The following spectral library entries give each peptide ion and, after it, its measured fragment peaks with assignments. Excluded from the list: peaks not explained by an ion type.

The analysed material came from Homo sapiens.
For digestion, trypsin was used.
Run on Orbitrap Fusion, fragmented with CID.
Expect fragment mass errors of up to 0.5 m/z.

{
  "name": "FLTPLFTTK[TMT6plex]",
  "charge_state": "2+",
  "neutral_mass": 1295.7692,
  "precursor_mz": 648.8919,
  "peaks": [[261.08,6,"b2"],[362.16,14,"b3"],[376.23,11,"y1"],[468.27,100,"y6++"],[477.24,9,"y2"],[509.73,9,"y7-H2O++"],[518.76,35,"y7++"],[554.37,3,"b5-H2O"],[572.36,7,"b5"],[578.28,19,"y3"],[639.92,67,"precursor-H2O++"],[701.29,3,"b6-H2O"],[719.40,14,"b6"],[720.58,3,"b6 M+1"],[725.39,20,"y4"],[726.45,3,"y4 M+1"],[838.43,4,"y5"],[903.42,2,"b8-H2O"],[935.55,39,"y6"],[936.47,4,"y6 M+1"],[1036.52,5,"y7"]]
}
How sure: 0.99

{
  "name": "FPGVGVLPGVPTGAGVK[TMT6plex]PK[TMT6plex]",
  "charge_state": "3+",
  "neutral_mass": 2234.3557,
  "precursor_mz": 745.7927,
  "peaks": [[401.14,2,"b4"],[458.22,2,"b5"],[473.26,4,"y2"],[557.26,7,"b6"],[558.28,2,"b6 M+1"],[652.33,4,"b7-H2O"],[656.96,25,"y9++"],[670.32,16,"b7"],[671.35,3,"b7 M+1"],[735.11,4,"y11++"],[783.56,100,"y12++"],[840.10,30,"y13++"],[881.95,3,"b17++"],[889.58,4,"y14++"],[918.04,19,"y15++"],[923.46,3,"b10"],[969.60,3,"y5-NH3"],[996.19,4,"y17++"],[1312.87,3,"y9"]]
}
How sure: 0.99